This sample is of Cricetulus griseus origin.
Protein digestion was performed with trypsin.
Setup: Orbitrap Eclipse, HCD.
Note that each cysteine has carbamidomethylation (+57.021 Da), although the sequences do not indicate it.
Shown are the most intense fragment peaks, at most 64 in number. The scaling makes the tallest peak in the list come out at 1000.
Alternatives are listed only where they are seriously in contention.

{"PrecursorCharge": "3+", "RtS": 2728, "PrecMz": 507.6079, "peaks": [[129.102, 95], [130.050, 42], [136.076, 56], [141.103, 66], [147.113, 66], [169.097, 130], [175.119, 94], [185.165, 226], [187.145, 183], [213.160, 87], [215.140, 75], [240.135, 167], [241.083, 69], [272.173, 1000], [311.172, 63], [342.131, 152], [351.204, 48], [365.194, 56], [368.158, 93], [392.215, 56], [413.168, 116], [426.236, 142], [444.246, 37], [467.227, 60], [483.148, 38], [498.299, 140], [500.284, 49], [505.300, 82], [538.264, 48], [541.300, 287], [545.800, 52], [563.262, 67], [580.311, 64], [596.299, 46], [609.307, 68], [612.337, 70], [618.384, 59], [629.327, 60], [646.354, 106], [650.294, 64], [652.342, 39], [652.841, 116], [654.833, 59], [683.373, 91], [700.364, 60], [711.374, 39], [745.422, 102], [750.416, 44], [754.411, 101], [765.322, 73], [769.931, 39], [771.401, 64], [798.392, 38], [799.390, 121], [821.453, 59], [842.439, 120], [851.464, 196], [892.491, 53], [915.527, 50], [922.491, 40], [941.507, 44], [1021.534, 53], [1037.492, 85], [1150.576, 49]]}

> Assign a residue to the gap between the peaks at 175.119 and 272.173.
The spacing comes out at 97.054. That corresponds to proline (P), residue mass 97.053.

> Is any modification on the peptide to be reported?
Modifications to report: none.

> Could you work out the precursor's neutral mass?
1519.802 Da. Working: subtract the proton mass 1.00728 from the m/z, then multiply by 3.

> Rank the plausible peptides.
VLTEHVAAAELDPR (99%)

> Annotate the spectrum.
175.12 (y1); 185.17 (a2); 213.16 (b2); 272.17 (y2); 368.16 (internal-TEH); 467.23 (internal-TEHV); 500.28 (y4); 580.31 (b5); 629.33 (y5); 654.83 (y12 2+); 700.36 (y6); 711.37 (y13 2+); 750.42 (b7); 771.40 (y7); 821.45 (b8); 842.44 (y8); 892.49 (b9); 941.51 (y9); 1021.53 (b10)

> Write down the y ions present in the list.
y1, y2, y4, y5, y6, y7, y8, y9, y12 and y13.

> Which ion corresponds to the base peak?
The peak at m/z 272.173 comes from y2, that is, the last 2 residues (PR), charge 1+.